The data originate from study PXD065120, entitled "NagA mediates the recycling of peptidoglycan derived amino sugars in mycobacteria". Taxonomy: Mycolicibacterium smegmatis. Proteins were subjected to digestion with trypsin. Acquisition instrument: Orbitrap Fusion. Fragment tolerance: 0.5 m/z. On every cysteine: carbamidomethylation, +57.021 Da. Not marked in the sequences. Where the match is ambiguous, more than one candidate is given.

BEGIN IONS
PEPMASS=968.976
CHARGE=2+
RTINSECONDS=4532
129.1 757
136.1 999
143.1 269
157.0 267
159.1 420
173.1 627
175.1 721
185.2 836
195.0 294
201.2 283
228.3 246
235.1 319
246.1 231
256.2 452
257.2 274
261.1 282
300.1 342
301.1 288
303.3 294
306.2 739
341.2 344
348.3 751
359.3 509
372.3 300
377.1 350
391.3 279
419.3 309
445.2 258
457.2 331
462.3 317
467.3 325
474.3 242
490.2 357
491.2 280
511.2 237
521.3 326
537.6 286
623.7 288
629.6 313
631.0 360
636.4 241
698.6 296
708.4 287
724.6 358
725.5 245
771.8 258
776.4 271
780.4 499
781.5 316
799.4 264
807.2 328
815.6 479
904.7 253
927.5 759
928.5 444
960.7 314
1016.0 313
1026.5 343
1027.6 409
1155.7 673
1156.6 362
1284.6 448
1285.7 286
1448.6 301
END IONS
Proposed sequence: LAYAAYEEVFGSDRFAK (prob. 99%)
Mods: none; Matched intensity: 42%; Bonds covered: 11 of 16; Species: Mycolicibacterium smegmatis; Order not fixed by the main ion series: L1-A2, G11-S12, R14-K17
Assigned peaks:
ion	m/z
y4	521.3
y5	636.4
y7	780.4
y8	927.5
y9	1026.5
y10	1155.7
y11	1284.6
y12++	724.6
b2	185.2
b3	348.3
b4	419.3
b5	490.2
y1-H2O	129.1
y2-NH3	201.2
a2	157.0
a4	391.3
a5	462.3
imm Y	136.1
y7 iso1	781.5
y8 iso1	928.5
y10 iso1	1156.6
y11 iso1	1285.7